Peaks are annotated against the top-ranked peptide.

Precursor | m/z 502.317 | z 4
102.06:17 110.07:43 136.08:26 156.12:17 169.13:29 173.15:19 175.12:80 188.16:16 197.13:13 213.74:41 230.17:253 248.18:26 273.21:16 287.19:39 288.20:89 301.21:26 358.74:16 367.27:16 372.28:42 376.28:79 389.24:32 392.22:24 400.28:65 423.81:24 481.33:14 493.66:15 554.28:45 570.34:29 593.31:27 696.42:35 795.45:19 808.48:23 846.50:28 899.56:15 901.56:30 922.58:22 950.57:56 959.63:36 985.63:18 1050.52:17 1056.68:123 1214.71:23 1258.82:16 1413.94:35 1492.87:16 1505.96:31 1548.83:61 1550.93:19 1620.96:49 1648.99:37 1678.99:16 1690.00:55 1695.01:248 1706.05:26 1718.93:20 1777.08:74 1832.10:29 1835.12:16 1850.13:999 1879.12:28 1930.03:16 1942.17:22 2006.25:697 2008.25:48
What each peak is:
| m/z | ion |
|---|---|
| 376.28 | y1 |
| 367.27 | y2++ |
| 959.63 | y4 |
| 1056.68 | y5 |
| 1413.94 | y6 |
| 1706.05 | y8 |
| 301.21 | b1 |
| 593.31 | b3 |
| 950.57 | b4 |
| 273.21 | a1 |
| 922.58 | a4 |
| 2006.25 | parent |
| 102.06 | Imm-E |
| 136.08 | Imm-Y |
| 230.17 | tag ion |
Assignment: (tmt)-AYEK(tmt)PPEK(tmt)K(tmt) - fairly high
Mods: a TMT 6/10/11-plex tag on the N-terminus, a TMT 6/10/11-plex tag on K4, a TMT 6/10/11-plex tag on K8 and a TMT 6/10/11-plex tag on K9 | Share of listed intensity explained: 35% | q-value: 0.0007 | Protein match: Interleukin enhancer-binding factor 2 (ILF2, Q12905) | Protein's organism: Homo sapiens | Measured neutral mass: 2005.239 Da

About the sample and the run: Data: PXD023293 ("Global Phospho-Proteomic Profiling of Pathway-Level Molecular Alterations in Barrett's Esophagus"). The sample is from Homo sapiens. The sample: material: esophageal biopsy; multiplexed: Barrett's esophagus, paired adjacent normal and non-Barrett's control biopsies. Protease: trypsin. Spectra were acquired on Q Exactive HF-X. Where isotope peaks gave a fragment's charge, it was converted to its singly charged m/z.